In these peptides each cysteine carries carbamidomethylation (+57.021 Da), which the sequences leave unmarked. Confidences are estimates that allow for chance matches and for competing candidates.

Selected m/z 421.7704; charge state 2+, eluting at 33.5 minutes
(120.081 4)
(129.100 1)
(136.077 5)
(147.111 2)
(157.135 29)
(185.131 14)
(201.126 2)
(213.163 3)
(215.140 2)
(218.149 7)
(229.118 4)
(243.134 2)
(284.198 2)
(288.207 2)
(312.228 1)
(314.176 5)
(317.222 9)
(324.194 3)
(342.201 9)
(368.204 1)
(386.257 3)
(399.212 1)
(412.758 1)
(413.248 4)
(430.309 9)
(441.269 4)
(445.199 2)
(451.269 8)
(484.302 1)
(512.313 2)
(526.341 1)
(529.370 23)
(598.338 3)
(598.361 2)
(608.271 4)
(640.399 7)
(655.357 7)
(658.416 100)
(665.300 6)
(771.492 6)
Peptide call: ALEVLVAK
Estimated probability: 99%
Precursor mass error: -1.3 ppm | Share of listed intensity explained: 78% | Bonds covered: 7 of 7 | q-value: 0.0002 | From protein: Aldo-keto reductase family 1 member A1 (Akr1a1, Q9JII6) | Location: 146-153 | Species: Mus musculus | Observed mass: 841.526 Da
Peak identities:
y1: 147.111
a2: 157.135
b2: 185.131
y2-NH3: 201.126
int VL: 213.163
int LE-CO: 215.140
y2: 218.149
int EV: 229.118
int LE: 243.134
int LVA: 284.198
int VLV: 312.228
b3: 314.176
y3: 317.222
y7(2+): 386.257
precursor-H2O(2+): 412.758
b4: 413.248
y4: 430.309
y5: 529.370
y6-H2O: 640.399
y6: 658.416
y7: 771.492

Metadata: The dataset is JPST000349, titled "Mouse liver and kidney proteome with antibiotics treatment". The sample was obtained from Mus musculus. The sample: material: kidney. Proteolysis: trypsin. Instrument | TripleTOF 5600.